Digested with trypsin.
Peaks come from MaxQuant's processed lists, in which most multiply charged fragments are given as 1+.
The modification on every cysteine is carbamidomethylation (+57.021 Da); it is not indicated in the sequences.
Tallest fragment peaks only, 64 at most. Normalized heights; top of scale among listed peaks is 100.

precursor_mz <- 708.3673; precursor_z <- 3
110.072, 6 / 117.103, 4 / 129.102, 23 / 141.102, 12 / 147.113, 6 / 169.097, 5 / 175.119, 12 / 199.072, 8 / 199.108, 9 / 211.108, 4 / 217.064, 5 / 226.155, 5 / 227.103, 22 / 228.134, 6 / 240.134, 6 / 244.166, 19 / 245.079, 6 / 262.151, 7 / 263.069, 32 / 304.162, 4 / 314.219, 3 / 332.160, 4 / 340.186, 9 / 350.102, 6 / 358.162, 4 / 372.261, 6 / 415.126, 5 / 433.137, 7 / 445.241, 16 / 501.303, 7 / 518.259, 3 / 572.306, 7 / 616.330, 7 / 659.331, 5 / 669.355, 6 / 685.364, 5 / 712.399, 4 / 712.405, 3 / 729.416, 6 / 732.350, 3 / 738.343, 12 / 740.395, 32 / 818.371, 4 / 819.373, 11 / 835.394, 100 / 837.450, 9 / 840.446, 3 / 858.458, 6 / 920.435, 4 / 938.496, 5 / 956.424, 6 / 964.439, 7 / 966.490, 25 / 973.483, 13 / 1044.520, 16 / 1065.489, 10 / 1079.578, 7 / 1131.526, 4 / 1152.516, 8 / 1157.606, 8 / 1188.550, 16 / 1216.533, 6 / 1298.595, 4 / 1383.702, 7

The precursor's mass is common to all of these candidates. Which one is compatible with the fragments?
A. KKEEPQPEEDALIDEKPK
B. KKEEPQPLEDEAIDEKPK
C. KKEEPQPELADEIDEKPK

The answer is C. b and y ion matches: 12 for A, 12 for B and 16 for C.

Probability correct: 0.99
Fragment matches: 129.102 (b2++); 147.113 (y1+); 226.155 (y2-H2O+); 244.166 (y2+); 340.186 (int. PEL); 358.162 (int. DEI); 372.261 (y3+); 501.303 (y4+); 616.330 (y5+); 712.399 (a6+); 729.416 (y6+); 740.395 (b6+); 837.450 (b7+); 840.446 (y7-H2O+); 858.458 (y7+); 938.496 (a8+); 966.490 (b8+); 973.483 (y8+); 1044.520 (y9+); 1079.578 (b9+); 1157.606 (y10+); 1383.702 (y12+)